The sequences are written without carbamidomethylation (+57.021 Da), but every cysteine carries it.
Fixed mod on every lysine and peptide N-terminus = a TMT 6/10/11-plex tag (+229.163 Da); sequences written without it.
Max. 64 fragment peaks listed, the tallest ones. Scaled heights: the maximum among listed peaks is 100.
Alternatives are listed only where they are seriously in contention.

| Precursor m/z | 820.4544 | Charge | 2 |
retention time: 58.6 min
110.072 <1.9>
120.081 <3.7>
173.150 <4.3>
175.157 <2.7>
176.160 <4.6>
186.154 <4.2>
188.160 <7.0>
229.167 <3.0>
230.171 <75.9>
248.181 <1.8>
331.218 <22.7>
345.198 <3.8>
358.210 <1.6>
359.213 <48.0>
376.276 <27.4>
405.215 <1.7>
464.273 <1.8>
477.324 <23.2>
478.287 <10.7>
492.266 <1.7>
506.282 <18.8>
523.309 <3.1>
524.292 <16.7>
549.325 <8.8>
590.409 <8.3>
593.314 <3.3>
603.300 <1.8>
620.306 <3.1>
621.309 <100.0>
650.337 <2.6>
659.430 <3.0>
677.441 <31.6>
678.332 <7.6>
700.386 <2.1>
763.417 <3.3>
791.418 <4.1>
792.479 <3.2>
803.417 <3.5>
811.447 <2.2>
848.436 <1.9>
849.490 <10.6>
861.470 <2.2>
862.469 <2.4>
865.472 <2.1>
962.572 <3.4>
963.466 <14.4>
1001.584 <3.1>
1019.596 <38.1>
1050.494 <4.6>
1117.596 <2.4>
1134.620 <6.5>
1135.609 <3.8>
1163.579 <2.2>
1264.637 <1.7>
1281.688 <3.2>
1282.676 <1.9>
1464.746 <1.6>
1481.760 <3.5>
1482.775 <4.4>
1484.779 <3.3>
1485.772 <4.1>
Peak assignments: 376.276: y1 +K; 1019.596: y6; 1134.620: y7 +D; 1281.688: y8 +F; 359.213: b1 +E; 506.282: b2 +F; 621.309: b3 +D; 1264.637: b8; 1001.584: y6-H2O; 1117.596: y7-NH3; 603.300: b3-H2O; 331.218: a1; 478.287: a2; 593.314: a3; 811.447: p-H2O++; 120.081: immonium F; 230.171: whole tag
Proposed peptide: EFDLVCDRK
Match confidence: likely
Alternatives: none close

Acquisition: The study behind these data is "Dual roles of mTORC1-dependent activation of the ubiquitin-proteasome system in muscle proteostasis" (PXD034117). The biological source of the sample is Mus musculus. Recorded for this sample: material: skeletal muscle. Protease for the digest: trypsin. The mass spectrometer used for acquisition was Q Exactive HF.